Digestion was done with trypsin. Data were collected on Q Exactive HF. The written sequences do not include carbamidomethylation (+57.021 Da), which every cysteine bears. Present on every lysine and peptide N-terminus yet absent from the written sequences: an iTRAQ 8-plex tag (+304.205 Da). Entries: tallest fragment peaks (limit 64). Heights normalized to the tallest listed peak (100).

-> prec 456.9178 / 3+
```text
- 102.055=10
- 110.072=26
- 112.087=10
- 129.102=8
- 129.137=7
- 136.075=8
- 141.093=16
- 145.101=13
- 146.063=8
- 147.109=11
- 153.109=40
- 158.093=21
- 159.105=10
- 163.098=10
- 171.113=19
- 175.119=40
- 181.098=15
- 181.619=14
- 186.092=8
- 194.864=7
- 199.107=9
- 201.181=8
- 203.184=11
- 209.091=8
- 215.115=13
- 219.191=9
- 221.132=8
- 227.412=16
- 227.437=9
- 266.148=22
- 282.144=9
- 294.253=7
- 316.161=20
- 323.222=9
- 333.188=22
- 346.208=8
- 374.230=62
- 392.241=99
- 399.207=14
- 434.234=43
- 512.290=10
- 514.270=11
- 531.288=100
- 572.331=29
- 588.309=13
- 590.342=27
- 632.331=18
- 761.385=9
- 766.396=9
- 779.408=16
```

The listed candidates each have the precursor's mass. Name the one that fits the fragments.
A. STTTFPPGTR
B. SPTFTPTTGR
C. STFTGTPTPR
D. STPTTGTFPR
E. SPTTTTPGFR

B, namely SPTFTPTTGR. Matching the b and y ions to the spectrum gives 3 for A, 9 for B, 2 for C, 4 for D and 4 for E.

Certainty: very high, 99%
Interpreted peaks:
y1	175.119
y3	333.188
y4	434.234
y5	531.288
y5^2+	266.148
y6	632.331
y7	779.408
b1	392.241
b3	590.342
y1-NH3	158.093
y2-NH3	215.115
y3-NH3	316.161
y5-NH3	514.270
y7-H2O	761.385
b3-H2O	572.331
int. PT-CO	171.113
int. PT-H2O	181.098
int. PT	199.107
imm(R-NH3)	112.087